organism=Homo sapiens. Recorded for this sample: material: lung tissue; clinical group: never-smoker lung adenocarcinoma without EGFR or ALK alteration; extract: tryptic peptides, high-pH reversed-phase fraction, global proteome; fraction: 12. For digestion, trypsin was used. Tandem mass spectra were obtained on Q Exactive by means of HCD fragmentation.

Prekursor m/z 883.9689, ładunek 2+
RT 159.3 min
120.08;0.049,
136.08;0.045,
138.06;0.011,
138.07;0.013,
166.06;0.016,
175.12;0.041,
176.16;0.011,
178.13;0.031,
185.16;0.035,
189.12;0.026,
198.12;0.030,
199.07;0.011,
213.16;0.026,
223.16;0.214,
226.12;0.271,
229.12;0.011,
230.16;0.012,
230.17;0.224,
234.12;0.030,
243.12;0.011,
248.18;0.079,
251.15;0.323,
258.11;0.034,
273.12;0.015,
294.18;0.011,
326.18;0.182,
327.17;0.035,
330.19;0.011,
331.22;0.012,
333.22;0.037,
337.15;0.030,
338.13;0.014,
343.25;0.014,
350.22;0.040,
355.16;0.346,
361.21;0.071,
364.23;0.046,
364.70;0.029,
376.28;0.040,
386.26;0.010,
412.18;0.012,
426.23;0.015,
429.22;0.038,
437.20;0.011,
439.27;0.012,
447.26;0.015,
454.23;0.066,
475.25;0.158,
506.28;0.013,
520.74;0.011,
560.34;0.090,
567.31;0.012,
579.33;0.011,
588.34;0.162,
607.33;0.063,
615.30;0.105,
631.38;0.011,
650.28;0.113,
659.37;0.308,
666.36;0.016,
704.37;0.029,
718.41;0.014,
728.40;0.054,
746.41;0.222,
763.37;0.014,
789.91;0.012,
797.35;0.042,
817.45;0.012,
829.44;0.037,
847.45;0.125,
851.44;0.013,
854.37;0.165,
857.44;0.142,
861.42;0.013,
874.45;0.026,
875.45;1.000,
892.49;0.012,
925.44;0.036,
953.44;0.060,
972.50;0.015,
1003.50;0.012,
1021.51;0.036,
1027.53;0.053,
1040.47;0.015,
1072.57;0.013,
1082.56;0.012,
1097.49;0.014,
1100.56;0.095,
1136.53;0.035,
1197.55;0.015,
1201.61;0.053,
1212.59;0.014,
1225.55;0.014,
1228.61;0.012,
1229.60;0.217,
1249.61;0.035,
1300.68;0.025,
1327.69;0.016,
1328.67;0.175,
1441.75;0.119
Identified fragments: 189.12 y2, 326.18 y3, 439.27 y4, 892.49 y8, 361.21 b1, 475.25 b2, 588.34 b3, 659.37 b4, 746.41 b5, 875.45 b6, 972.50 b7, 1100.56 b8, 1229.60 b9, 1328.67 b10, 1441.75 b11, 789.91 b12²⁺, 728.40 b5-H2O, 857.44 b6-H2O, 333.22 a1, 447.26 a2, 560.34 a3, 631.38 a4, 718.41 a5, 847.45 a6, 1072.57 a8, 1201.61 a9, 1300.68 a10, 185.16 int. VL-CO, 198.12 int. PQ-CO, 213.16 int. VL, 223.16 int. LH-CO, 226.12 int. PQ, 229.12 int. EV, 251.15 int. LH, 258.11 int. QE, 337.15 int. EPQ-H2O, 350.22 int. VLH, 355.16 int. EPQ, 364.23 int. LHI, 454.23 int. PQEV, 567.31 int. PQEVL, 704.37 int. PQEVLH, 230.17 tag ion
First choice: [+229.1629]-MNLASEPQEVLHIG
Posterior probability: 99%
Modified residues: a TMT 6/10/11-plex tag on the N-terminus; Theoretical neutral mass: 1765.9236 Da; Precursor error: -0.2 ppm; Intensity explained: 76%; Bonds covered: 12 of 13; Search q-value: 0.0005; Taxon: Homo sapiens; Precursor neutral mass: 1765.923 Da; Peptide ends: one end was not made by the enzyme